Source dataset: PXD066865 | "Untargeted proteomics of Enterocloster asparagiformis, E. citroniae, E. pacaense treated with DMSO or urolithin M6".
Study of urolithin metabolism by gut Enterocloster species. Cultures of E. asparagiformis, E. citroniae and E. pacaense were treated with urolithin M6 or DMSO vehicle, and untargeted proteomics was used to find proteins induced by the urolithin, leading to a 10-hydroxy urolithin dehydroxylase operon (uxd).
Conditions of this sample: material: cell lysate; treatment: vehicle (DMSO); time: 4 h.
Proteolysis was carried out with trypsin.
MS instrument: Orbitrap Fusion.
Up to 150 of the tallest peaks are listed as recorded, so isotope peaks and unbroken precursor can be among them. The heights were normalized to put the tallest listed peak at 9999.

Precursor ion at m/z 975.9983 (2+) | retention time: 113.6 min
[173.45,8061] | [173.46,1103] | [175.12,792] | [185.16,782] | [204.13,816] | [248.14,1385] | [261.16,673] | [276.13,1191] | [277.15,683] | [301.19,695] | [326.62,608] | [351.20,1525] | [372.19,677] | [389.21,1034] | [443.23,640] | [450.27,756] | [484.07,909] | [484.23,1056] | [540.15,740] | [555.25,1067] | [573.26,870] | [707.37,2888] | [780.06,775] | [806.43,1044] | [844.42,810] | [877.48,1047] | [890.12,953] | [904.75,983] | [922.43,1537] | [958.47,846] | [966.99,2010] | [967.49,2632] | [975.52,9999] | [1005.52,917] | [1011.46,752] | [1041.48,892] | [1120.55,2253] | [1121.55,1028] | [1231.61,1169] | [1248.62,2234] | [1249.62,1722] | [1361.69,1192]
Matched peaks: 204.13 is y2+, 248.14 is a2+, 276.13 is b2+, 351.20 is y3+, 372.19 is b3-NH3+, 389.21 is b3+, 450.27 is y4+, 573.26 is b5-NH3+, 707.37 is y7+, 806.43 is y8+, 877.48 is y9+, 966.99 is prec-H2O++, 967.49 is prec-NH3++, 1005.52 is y10+, 1120.55 is y11+, 1121.55 is y11+ isotope, 1231.61 is y12-NH3+, 1248.62 is y12+, 1249.62 is y12+ isotope, 1361.69 is y13+
Best candidate: QFINSIQDQAVGAEVFGK
Match probability: 99%
PTMs: none
Calculated mass: 1949.9847 Da
Explained intensity: 45%
Bond coverage: 12 of 17
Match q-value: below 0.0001
Protein match: Signal recognition particle protein (ffh, C0D9Z5)
Taxon: [Clostridium] asparagiforme
Observed mass: 1949.982 Da
Order taken from the database: Q1-F2, N4-S5, G12-E14, G17-K18